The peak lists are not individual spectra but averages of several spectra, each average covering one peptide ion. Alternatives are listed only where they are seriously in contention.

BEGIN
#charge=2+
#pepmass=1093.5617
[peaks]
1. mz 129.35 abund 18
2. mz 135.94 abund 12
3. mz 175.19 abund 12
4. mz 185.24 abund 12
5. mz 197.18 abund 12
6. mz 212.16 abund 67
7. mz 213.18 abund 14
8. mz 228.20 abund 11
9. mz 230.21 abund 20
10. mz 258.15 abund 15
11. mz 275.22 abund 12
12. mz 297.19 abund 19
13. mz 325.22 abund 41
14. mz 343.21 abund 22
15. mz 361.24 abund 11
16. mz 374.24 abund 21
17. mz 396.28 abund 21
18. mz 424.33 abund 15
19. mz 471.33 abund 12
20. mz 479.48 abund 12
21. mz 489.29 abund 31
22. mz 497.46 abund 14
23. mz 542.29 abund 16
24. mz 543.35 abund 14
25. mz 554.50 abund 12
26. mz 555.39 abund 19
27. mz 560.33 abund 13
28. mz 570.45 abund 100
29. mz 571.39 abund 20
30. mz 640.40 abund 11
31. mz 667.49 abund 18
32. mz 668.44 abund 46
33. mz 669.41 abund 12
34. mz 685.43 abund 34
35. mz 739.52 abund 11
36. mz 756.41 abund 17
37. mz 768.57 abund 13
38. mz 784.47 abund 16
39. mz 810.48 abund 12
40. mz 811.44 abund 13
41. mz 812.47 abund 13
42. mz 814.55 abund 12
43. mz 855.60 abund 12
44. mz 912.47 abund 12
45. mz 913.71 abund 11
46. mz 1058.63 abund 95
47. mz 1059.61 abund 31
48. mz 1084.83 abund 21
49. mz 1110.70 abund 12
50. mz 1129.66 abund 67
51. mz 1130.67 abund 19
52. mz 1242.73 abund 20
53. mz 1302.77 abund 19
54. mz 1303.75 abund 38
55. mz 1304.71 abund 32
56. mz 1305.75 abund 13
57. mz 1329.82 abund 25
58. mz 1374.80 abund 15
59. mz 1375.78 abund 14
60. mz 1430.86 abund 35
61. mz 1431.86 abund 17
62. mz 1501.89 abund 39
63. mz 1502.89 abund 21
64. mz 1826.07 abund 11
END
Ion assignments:
| m/z | ion |
|---|---|
| 275.22 | y2 +QK |
| 374.24 | y3 +V |
| 570.45 | y5 +PV |
| 814.55 | y7 +ED |
| 1058.63 | y9 +PF |
| 1129.66 | y10 +A |
| 1242.73 | y11 +I |
| 1329.82 | y12 +S |
| 1430.86 | y13 +T |
| 1501.89 | y14 +A |
| 1826.07 | y17 +PNI |
| 230.21 | b2 +QT |
| 361.24 | b3 +M |
| 756.41 | b7 |
| 258.15 | y2-NH3 |
| 212.16 | b2-H2O |
| 343.21 | b3-H2O |
| 555.39 | b5-NH3 |
| 739.52 | b7-NH3 |
| 1110.70 | b11-H2O |
| 667.49 | y6-H2O or b6-H2O |
| 668.44 | b6-NH3 or y6-NH3 |
| 685.43 | y6 or b6 |
| 1084.83 | prec-H2O++ |
| 571.39 | y5 M+1 |
| 1059.61 | y9 M+1 |
| 1130.67 | y10 M+1 |
| 1431.86 | y13 M+1 |
| 1502.89 | y14 M+1 |
ID: QTMPNIATSIAPFEDPVVQK (confidence 0.99)
Elemental formula: C97H156N24O31S
Share of listed intensity explained: 60%
Stretches of unproven order: Q1-T2, P4-I6, P12-F13, E14-D15, P16-V17, Q19-K20

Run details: The sample material stems from Zea mays. The peptide ions were fragmented by HCD. Expect fragment mass errors of up to 0.5 m/z.